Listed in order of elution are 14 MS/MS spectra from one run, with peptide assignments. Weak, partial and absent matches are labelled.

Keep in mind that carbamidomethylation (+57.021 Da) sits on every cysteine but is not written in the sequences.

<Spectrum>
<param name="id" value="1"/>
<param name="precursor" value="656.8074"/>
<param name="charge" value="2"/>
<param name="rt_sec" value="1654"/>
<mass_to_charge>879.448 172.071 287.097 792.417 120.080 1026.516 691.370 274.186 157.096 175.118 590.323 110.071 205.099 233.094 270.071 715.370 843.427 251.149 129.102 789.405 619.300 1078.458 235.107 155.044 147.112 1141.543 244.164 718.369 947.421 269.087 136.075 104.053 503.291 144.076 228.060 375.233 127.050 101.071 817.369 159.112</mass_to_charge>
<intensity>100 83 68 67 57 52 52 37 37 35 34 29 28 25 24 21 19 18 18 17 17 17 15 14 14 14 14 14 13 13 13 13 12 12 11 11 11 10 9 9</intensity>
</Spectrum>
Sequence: NGDFRWFENK (0.60) / NGDRFWFENK (0.15)
These differ by one swap of neighbours.
Peaks accounted for for the first candidate: {"y6": 879.45, "b2": 172.07, "b3": 287.10, "imm. F": 120.08, "y7": 1026.52, "b3-NH3": 270.07, "y1-H2O": 129.10, "RWFE internal": 619.30, "b2-NH3": 155.04, "y1": 147.11, "y8": 1141.54, "b3-H2O": 269.09, "a2": 144.08}

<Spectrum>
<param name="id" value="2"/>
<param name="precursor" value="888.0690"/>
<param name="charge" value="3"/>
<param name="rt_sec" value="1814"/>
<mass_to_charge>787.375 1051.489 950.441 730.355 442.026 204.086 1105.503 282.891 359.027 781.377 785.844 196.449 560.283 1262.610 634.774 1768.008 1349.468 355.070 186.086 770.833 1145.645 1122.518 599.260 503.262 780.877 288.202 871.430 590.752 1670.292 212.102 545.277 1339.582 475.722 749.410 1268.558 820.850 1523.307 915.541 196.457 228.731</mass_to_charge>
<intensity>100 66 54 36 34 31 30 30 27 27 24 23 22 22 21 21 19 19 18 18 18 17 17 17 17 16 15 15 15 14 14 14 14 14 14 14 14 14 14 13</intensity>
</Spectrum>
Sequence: IDGAGAGSHSSQEAANSATYGGQQQNR (0.90)
Molecular formula: C105H164N38O44 | Theoretical neutral mass: 2661.1764 Da | Mass error: +3.3 ppm | Backbone bonds with an ion: 9 of 26 | Protein's organism: Sparus aurata
Peaks accounted for: {"y7": 787.38, "y9": 1051.49, "y8": 950.44, "y6": 730.36, "y10-NH3": 1105.50, "b14^2": 634.77, "AN internal": 186.09, "b17^2": 770.83, "y10": 1122.52, "b13^2": 599.26, "b13-NH3^2": 590.75, "y4": 545.28, "b15": 1339.58, "y8^2": 475.72, "b14": 1268.56}

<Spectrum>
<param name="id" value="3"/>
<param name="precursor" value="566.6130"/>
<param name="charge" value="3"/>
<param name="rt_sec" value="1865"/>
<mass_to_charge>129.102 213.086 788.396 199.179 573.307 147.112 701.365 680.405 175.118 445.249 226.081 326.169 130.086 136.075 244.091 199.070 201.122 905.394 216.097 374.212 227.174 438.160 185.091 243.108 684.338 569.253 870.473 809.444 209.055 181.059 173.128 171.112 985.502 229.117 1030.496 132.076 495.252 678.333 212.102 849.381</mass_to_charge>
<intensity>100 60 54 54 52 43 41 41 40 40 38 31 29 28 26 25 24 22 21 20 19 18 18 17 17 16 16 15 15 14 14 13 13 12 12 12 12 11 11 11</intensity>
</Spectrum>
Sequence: ENPDIVNQSQQAQAR (0.99)
Molecular formula: C68H112N24O27 | Theoretical neutral mass: 1696.8129 Da | Mass error: +2.5 ppm | Backbone bonds with an ion: 9 of 14 | Protein's organism: Sparus aurata
Peaks accounted for: {"y7": 788.40, "y5": 573.31, "y6": 701.37, "y1": 175.12, "y4": 445.25, "b2-H2O": 226.08, "PDI internal": 326.17, "b2": 244.09, "a2": 216.10, "y3": 374.21, "b4-H2O": 438.16, "y6-NH3": 684.34, "b5": 569.25, "y9": 1030.50}

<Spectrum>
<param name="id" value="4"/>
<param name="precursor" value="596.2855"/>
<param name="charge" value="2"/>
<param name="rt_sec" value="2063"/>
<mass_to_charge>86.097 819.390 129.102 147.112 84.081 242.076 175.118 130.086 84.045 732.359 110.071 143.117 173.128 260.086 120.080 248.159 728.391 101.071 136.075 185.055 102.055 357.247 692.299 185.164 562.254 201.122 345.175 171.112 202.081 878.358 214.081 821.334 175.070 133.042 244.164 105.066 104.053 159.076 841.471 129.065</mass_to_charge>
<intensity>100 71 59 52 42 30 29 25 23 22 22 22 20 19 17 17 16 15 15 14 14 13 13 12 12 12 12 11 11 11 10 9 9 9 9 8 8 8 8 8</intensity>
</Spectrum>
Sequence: DSGISGINEGSR (0.90)
Molecular formula: C46H78N16O21 | Theoretical neutral mass: 1190.5527 Da | Mass error: +3.1 ppm | Backbone bonds with an ion: 5 of 11 | Protein's organism: Sparus aurata
Peaks accounted for: {"imm. L/I": 86.10, "y8": 819.39, "b3-H2O": 242.08, "y1": 175.12, "imm. E-H2O": 84.05, "y7": 732.36, "b3": 260.09, "b2-H2O": 185.06, "imm. E": 102.06, "y5": 562.25, "SGIS internal": 345.18, "a2": 175.07}

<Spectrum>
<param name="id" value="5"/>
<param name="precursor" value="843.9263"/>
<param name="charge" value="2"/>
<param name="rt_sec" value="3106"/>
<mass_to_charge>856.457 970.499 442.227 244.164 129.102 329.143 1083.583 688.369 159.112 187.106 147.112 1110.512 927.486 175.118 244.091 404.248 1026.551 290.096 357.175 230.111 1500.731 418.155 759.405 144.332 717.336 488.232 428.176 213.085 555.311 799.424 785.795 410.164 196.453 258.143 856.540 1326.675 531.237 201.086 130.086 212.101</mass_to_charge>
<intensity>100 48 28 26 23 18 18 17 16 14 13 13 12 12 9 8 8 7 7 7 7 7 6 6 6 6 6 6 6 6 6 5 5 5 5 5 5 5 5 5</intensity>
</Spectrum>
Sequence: SVSSDQLNPAGQNLTR (0.99)
Molecular formula: C68H115N23O27 | Theoretical neutral mass: 1685.8333 Da | Mass error: +2.8 ppm | Backbone bonds with an ion: 8 of 15 | Protein's organism: Sparus aurata
Peaks accounted for: {"y8": 856.46, "y9": 970.50, "y10": 1083.58, "y6": 688.37, "a2": 159.11, "b2": 187.11, "y1": 175.12, "DQ internal": 244.09, "SSD internal": 290.10, "DQL internal": 357.18, "y14": 1500.73, "SSDQ internal": 418.16, "y7": 759.41, "b7": 717.34, "y12": 1326.68, "NP internal": 212.10}

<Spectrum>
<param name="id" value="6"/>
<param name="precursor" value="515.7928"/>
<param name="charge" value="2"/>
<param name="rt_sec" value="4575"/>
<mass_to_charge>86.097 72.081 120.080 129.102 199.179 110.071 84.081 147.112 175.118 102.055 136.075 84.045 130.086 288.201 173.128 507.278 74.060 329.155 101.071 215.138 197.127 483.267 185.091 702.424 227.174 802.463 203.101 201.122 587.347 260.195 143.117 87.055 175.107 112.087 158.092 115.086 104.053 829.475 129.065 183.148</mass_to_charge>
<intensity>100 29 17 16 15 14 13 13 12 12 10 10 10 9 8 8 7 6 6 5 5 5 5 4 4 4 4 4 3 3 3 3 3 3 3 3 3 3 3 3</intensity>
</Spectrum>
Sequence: RGDFIPGLR (0.55) / RGDLPFLGR (0.05)
More than one sequence is compatible with the scan.
Peaks accounted for for the first candidate: {"imm. L/I": 86.10, "imm. F": 120.08, "y1": 175.12, "y2": 288.20, "parent-NH3^2": 507.28, "b3": 329.16, "y6": 702.42, "imm. R-NH3": 112.09, "y1-NH3": 158.09}

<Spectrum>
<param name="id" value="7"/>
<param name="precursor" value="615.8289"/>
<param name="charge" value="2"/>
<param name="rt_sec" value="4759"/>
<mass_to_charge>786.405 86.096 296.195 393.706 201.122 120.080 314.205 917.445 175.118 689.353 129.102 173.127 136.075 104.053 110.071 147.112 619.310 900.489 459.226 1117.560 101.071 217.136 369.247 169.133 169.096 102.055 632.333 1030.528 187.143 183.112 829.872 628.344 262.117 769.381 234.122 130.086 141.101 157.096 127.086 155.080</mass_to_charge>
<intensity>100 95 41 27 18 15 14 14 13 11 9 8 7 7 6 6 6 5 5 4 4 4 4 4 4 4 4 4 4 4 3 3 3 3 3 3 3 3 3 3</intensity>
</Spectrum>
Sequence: ISIMPGGGITER (0.99)
Molecular formula: C52H91N15O17S | Theoretical neutral mass: 1229.6438 Da | Mass error: -0.5 ppm | Backbone bonds with an ion: 7 of 11 | Protein's organism: Sparus aurata
Peaks accounted for: {"y8": 786.41, "imm. L/I": 86.10, "b3-H2O": 296.20, "y8^2": 393.71, "b2": 201.12, "b3": 314.21, "y9": 917.45, "y1": 175.12, "y7": 689.35, "a2": 173.13, "imm. M": 104.05, "y9^2": 459.23, "y11": 1117.56, "imm. E": 102.06, "y6": 632.33, "y10": 1030.53, "b2-H2O": 183.11, "y8-NH3": 769.38, "PG-CO internal": 127.09, "PG internal": 155.08}

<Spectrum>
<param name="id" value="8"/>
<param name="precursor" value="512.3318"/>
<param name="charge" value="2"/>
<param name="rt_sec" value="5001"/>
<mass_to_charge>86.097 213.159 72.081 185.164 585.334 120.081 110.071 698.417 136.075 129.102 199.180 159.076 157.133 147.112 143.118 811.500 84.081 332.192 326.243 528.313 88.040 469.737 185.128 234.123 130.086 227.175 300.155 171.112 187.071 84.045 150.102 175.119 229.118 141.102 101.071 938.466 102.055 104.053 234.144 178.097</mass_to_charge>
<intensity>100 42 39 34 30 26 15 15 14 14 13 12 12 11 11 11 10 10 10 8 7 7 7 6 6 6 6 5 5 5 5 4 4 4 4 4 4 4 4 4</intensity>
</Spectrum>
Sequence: VLLIGPVGAGK (0.99)
Molecular formula: C48H86N12O12 | Theoretical neutral mass: 1022.6488 Da | Mass error: +0.2 ppm | Backbone bonds with an ion: 6 of 10
Peaks accounted for: {"imm. L/I": 86.10, "b2": 213.16, "imm. V": 72.08, "a2": 185.16, "y7": 585.33, "y8": 698.42, "y1-H2O": 129.10, "LL-CO internal": 199.18, "y1": 147.11, "IG-CO internal": 143.12, "y9": 811.50, "imm. K-NH3": 84.08, "y4": 332.19, "b3": 326.24, "y6": 528.31, "y1-NH3": 130.09, "LL internal": 227.18, "IG internal": 171.11}

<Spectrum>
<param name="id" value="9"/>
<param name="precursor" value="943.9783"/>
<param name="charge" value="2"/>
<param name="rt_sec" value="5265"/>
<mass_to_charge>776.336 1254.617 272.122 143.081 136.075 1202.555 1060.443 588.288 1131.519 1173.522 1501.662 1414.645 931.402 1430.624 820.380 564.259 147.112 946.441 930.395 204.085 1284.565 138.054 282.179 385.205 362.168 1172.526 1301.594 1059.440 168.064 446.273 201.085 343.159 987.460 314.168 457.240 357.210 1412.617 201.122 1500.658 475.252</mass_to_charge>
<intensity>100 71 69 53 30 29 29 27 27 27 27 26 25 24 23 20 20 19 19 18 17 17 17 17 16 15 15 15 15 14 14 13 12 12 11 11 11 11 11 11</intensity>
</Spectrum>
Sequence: VSLANSLAANGLPDSTDNK (0.90)
Molecular formula: C78H131N23O31 | Theoretical neutral mass: 1885.9381 Da | Mass error: +2.1 ppm | Backbone bonds with an ion: 6 of 18 | Protein's organism: Sparus aurata
Peaks accounted for: {"y7": 776.34, "y12": 1202.56, "y11": 1131.52, "y5": 564.26, "y1": 147.11, "y9": 946.44, "b3-H2O": 282.18}
Probably mixed in: AAEIAEQLESTTSDYEK (2+, m/z 942.94): b2 143.08, b3 272.12, b4 385.21, y8 930.40, y9 1059.44, y10 1172.53, y13 1500.66

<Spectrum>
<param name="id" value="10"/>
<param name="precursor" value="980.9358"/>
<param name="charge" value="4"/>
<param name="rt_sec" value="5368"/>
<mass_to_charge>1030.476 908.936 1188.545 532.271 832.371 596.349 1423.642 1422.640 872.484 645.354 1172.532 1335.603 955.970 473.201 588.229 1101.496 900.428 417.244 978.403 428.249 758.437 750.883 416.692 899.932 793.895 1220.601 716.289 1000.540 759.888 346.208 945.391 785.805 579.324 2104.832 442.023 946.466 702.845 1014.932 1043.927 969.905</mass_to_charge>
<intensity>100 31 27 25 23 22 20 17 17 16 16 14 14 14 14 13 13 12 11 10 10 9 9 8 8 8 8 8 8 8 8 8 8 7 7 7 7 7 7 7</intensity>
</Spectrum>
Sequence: SPPTTQTQEQKDDDDEGTMPPYDDQTQNLIDAAQK (0.60)
Peaks accounted for: {"y16^2": 908.94, "y5": 532.27, "y8": 872.48, "y6": 645.35, "PPYD internal": 473.20, "PPYDD internal": 588.23, "y16-NH3^2": 900.43, "y4": 417.24, "b18-H2O^2": 978.40, "y7": 758.44, "y16-H2O^2": 899.93, "PPYDDQ internal": 716.29, "y9": 1000.54, "y3": 346.21, "b19-H2O^2": 1043.93}

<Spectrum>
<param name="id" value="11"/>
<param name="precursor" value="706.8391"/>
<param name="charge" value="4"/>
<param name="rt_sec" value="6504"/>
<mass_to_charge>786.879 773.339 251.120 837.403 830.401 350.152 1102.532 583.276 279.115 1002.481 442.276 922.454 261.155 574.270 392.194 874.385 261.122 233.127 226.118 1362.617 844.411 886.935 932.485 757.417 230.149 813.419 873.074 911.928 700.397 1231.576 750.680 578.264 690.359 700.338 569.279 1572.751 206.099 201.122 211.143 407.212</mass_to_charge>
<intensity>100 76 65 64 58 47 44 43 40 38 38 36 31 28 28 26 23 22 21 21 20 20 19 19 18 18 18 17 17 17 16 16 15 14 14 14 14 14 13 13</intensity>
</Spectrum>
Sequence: SADDRLDTKYPYVCHAELNAIMNK (0.90)
Molecular formula: C121H190N34O40S2 | Theoretical neutral mass: 2823.3320 Da | Mass error: -1.7 ppm | Backbone bonds with an ion: 9 of 23
Peaks accounted for: {"b7": 773.34, "y14^2": 830.40, "b10^2": 583.28, "b9": 1002.48, "y2": 261.16, "b10-H2O^2": 574.27, "y3": 392.19, "b8": 874.39, "y8": 932.49, "y15^2": 911.93, "y6": 690.36, "y12^2": 700.34}

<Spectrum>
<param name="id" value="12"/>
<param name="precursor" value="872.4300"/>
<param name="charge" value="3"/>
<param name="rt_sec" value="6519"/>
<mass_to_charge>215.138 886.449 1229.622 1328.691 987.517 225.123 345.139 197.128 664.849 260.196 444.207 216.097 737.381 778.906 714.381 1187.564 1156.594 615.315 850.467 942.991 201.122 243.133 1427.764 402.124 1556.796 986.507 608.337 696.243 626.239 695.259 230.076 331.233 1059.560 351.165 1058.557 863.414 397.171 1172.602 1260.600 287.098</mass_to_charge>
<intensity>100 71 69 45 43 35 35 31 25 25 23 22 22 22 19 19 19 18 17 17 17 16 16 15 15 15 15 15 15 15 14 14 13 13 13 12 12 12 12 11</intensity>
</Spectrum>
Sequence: ELGDNDSISQEVVGNAHIENYALK (0.90)
Molecular formula: C111H175N31O42 | Theoretical neutral mass: 2614.2511 Da | Mass error: +6.5 ppm | Backbone bonds with an ion: 16 of 23 | Protein's organism: Sparus aurata
Peaks accounted for: {"a2": 215.14, "y16^2": 886.45, "y11": 1229.62, "y12": 1328.69, "y8": 987.52, "b2-H2O": 225.12, "SQE internal": 345.14, "y12^2": 664.85, "y2": 260.20, "SQEV internal": 444.21, "SQ internal": 216.10, "y6": 737.38, "y14^2": 778.91, "y13^2": 714.38, "y11^2": 615.32, "y7": 850.47, "y17^2": 942.99, "SI internal": 201.12, "b2": 243.13, "y13": 1427.76, "GDND internal": 402.12, "y14": 1556.80, "y18^2": 986.51, "y5": 608.34, "b6-H2O": 626.24, "DN internal": 230.08, "y3": 331.23, "y9 iso1": 1059.56, "y9": 1058.56, "b4-H2O": 397.17, "y10": 1172.60, "GDN internal": 287.10}

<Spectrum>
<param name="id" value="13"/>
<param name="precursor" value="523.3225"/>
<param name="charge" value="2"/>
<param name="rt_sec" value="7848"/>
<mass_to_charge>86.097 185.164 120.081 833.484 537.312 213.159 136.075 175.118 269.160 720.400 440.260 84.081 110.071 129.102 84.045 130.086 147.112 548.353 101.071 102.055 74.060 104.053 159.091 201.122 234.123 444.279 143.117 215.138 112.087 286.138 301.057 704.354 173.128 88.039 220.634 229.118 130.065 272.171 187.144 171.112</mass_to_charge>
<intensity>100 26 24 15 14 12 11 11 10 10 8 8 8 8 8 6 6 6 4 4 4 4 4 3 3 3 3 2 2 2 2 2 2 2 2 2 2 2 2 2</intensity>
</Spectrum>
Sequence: LVIGDIFIR (0.99)
Molecular formula: C50H84N12O12 | Theoretical neutral mass: 1044.6332 Da | Mass error: -2.6 ppm | Backbone bonds with an ion: 4 of 8 | Protein's organism: Sparus aurata
Peaks accounted for: {"imm. L/I": 86.10, "a2": 185.16, "imm. F": 120.08, "y7": 833.48, "b2": 213.16, "y1": 175.12, "y6": 720.40, "y4": 548.35, "DI-CO internal": 201.12, "IG-CO internal": 143.12, "imm. R-NH3": 112.09, "IGD internal": 286.14, "imm. D": 88.04, "DI internal": 229.12, "IG internal": 171.11}

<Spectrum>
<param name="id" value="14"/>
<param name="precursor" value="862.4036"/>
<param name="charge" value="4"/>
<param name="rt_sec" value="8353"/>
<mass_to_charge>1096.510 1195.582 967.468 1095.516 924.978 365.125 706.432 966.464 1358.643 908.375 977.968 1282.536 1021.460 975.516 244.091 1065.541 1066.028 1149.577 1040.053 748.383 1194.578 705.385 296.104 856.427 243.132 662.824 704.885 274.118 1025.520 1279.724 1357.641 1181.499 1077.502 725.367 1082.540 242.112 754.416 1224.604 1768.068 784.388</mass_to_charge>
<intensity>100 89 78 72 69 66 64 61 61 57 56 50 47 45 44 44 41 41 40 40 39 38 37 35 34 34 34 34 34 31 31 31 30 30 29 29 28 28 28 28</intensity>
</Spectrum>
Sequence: VPLLASEDMREDLIENEPITCIDDTSVDEK (0.60)
Peaks accounted for: {"y8": 908.38, "b17^2": 977.97, "y11": 1282.54, "y9": 1021.46, "b15^2": 856.43, "y10": 1181.50}

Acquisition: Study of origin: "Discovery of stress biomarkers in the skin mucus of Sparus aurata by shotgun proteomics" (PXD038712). Sampled organism(s): Sparus aurata. Gilthead seabream were exposed to mild and more intense levels of different stressors (overcrowding, repeated net-handling, hypoxia) in triplicate tanks, with four fish per tank sampled. Skin mucus proteomes were profiled by shotgun proteomics to find minimally invasive stress biomarkers and stress-related pathway changes. Sample conditions: material: skin mucus; treatment: hypoxia. Protease for the digest: trypsin. The peptides were measured on Q Exactive.